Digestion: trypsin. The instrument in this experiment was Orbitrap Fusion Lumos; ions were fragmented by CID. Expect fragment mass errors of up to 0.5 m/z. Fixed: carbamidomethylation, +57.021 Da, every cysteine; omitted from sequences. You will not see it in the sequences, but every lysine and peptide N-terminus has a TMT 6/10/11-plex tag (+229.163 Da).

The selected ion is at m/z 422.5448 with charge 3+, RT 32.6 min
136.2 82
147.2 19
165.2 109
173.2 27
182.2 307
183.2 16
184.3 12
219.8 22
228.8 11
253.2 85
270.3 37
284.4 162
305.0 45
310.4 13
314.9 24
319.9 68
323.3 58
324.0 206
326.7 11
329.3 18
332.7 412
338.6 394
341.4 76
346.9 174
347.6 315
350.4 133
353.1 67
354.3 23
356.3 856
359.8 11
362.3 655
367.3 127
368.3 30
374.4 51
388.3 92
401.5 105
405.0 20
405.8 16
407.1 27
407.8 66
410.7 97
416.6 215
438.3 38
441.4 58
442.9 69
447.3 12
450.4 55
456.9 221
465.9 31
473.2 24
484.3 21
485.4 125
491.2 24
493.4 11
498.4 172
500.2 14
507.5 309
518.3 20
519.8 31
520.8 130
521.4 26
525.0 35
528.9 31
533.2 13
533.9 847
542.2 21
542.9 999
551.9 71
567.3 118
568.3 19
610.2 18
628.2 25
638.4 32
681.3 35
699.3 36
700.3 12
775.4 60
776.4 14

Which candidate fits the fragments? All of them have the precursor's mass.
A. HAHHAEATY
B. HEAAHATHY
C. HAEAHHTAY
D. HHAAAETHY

C = HAEAHHTAY.

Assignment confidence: 0.99
Fragment assignments:
- 136.2: imm(Y)
- 182.2: y1
- 253.2: y2
- 284.4: b3^2
- 314.9: y5^2
- 319.9: b4^2
- 338.6: b7^3
- 350.4: y6^2
- 362.3: b8^3
- 367.3: b1
- 368.3: b1+i
- 388.3: b5^2
- 416.6: p-H2O^3
- 438.3: b2
- 450.4: y8^2
- 456.9: b6^2
- 491.2: y4
- 498.4: b7-H2O^2
- 507.5: b7^2
- 533.9: b8-H2O^2
- 542.9: b8^2
- 567.3: b3
- 568.3: b3+i
- 628.2: y5
- 638.4: b4
- 699.3: y6
- 700.3: y6+i
- 775.4: b5
- 776.4: b5+i